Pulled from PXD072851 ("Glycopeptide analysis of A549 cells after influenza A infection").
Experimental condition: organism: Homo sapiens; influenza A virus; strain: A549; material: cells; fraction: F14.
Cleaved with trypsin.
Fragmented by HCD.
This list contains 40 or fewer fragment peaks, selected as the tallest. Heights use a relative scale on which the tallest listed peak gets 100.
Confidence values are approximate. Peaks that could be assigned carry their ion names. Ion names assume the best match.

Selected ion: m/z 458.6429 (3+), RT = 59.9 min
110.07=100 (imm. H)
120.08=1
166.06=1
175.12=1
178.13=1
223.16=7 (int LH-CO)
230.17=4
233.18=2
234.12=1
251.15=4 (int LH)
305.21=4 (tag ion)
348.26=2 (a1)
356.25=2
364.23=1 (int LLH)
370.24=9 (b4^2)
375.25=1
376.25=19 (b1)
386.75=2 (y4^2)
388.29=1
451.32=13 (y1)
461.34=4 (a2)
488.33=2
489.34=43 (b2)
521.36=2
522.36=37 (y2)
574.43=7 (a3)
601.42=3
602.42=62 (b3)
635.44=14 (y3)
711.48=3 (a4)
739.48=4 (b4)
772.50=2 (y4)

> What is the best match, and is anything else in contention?
* (tmtpro)-ALLHIAK(tmtpro) - 99%